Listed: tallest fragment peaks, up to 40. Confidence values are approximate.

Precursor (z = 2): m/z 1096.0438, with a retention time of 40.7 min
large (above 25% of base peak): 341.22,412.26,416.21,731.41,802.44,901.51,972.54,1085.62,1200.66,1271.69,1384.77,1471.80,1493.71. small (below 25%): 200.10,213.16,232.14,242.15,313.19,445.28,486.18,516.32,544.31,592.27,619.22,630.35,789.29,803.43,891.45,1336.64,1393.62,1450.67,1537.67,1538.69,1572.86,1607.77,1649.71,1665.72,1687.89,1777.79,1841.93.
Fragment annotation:
* 445.28 = y4
* 516.32 = y5 +A
* 630.35 = y6 +N
* 731.41 = y7 +T
* 802.44 = y8 +A
* 901.51 = y9 +V
* 972.54 = y10 +A
* 1085.62 = y11 +L
* 1200.66 = y12 +D
* 1271.69 = y13 +A
* 1384.77 = y14 +I
* 1471.80 = y15 +S
* 1572.86 = y16 +T
* 1687.89 = y17 +D
* 619.22 = b6
* 486.18 = b5-H2O
* 789.29 = b8-H2O
* 242.15 = internal-QI
Match: SGETEDTSIADLAVATNAGQIK (0.99)
Bonds covered: 14 of 21
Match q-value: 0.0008
Source protein: Enolase (eno, E6MHG6)
Location: 377-398
Taxon: Pseudoramibacter alactolyticus

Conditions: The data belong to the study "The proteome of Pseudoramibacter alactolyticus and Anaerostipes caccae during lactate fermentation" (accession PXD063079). The study's record names Anaerostipes caccae and Pseudoramibacter alactolyticus. Conditions of this sample: material: cells; time: mid-exponential phase. Digested with trypsin. The mass spectrometer used was Q Exactive, with HCD as the fragmentation method.